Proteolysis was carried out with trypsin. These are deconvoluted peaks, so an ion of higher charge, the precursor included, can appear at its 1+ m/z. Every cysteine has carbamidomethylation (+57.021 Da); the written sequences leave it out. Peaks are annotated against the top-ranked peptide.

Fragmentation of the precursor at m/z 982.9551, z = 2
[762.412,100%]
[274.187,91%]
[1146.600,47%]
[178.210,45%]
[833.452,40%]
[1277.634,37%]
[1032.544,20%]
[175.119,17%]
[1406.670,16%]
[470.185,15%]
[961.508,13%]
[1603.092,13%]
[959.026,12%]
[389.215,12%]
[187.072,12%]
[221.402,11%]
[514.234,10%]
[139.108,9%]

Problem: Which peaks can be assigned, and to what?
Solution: 175.119 (y1) | 274.187 (y2) | 389.215 (y3) | 762.412 (y6) | 833.452 (y7) | 961.508 (y8) | 1032.544 (y9) | 1146.600 (y10) | 1277.634 (y11) | 1406.670 (y12) | 187.072 (b2) | 470.185 (b5-H2O)

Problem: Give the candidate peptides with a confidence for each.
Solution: DAATEAEMNAQAPYIDVR
ID confidence: 99%
Lower-ranked matches: n/a

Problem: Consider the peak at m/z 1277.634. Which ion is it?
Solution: It is y11 at m/z 1277.634: the last 11 residues (MNAQAPYIDVR), charge 1+.

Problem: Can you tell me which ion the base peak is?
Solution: m/z 762.412 is due to y6, that is, the last 6 residues (PYIDVR), charge 1+.

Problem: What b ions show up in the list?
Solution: b2.

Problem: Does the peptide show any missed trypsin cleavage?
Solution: Missed cleavages: none.